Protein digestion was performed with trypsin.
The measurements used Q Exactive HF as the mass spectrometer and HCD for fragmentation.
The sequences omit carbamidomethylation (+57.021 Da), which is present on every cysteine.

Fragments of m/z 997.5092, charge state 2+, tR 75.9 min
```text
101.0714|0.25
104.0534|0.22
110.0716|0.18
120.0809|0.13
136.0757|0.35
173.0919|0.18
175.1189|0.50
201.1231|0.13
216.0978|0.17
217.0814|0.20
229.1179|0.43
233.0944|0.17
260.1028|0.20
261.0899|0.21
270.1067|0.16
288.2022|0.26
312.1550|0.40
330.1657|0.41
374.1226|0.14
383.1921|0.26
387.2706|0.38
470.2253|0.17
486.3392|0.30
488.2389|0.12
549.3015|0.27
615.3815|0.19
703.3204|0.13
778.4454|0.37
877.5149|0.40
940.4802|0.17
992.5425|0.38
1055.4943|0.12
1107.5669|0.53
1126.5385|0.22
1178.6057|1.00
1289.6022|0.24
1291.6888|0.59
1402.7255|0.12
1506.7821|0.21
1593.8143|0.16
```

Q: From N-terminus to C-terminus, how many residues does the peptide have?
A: The peptide has 18 residues.

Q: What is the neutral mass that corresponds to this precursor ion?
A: 1993.004 Da; that is (m/z − 1.00728) times 2.

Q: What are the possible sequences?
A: {"LDTASSQLADDVYEVVLR": 0.99}

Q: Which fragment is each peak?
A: {"175.1189": "y1", "288.2022": "y2", "387.2706": "y3", "486.3392": "y4", "615.3815": "y5", "778.4454": "y6", "877.5149": "y7", "992.5425": "y8", "1107.5669": "y9", "1178.6057": "y10", "1291.6888": "y11", "1506.7821": "y13", "1593.8143": "y14", "229.1179": "b2", "330.1657": "b3", "488.2389": "b5", "703.3204": "b7", "1402.7255": "y12-NH3", "312.1550": "b3-H2O", "383.1921": "b4-H2O", "470.2253": "b5-H2O", "201.1231": "a2", "173.0919": "internal TA", "216.0978": "internal SQ", "217.0814": "internal DT", "101.0714": "Imm-Q", "136.0757": "Imm-Y"}